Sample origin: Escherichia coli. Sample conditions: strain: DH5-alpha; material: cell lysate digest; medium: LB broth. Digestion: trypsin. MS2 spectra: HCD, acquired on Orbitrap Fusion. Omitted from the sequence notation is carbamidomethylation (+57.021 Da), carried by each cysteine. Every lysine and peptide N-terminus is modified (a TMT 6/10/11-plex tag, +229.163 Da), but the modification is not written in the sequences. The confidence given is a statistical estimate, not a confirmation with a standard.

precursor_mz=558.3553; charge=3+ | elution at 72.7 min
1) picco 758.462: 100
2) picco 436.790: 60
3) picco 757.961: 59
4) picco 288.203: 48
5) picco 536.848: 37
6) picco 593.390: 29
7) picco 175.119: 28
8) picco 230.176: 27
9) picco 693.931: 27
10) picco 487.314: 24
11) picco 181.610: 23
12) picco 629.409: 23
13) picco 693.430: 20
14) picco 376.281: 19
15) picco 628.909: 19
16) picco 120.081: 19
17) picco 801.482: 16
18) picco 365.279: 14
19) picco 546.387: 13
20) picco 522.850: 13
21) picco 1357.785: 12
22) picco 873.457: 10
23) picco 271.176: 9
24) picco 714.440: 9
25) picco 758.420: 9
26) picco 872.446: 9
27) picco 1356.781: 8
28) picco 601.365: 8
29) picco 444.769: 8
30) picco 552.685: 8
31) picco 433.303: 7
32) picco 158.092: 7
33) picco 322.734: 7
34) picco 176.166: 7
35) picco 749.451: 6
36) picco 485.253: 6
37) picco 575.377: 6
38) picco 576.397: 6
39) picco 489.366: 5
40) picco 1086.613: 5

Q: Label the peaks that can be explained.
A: 158.092 [y1-NH3]; 175.119 [y1]; 271.176 [y2-NH3]; 288.203 [y2]; 322.734 [b2^2]; 436.790 [b4^2]; 487.314 [b5^2]; 536.848 [b6^2]; 552.685 [precursor-NH3^3]; 593.390 [b7^2]; 601.365 [y5]; 628.909 [b8^2]; 629.409 [b8^2+i]; 693.430 [b9^2]; 693.931 [b9^2+i]; 801.482 [y7]; 1086.613 [y10]

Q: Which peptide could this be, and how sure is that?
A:
* KGIDTVLAELR	confident, 99%

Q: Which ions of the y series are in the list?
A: y1, y2, y5, y7 and y10.

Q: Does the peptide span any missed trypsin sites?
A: missed=1; after K1.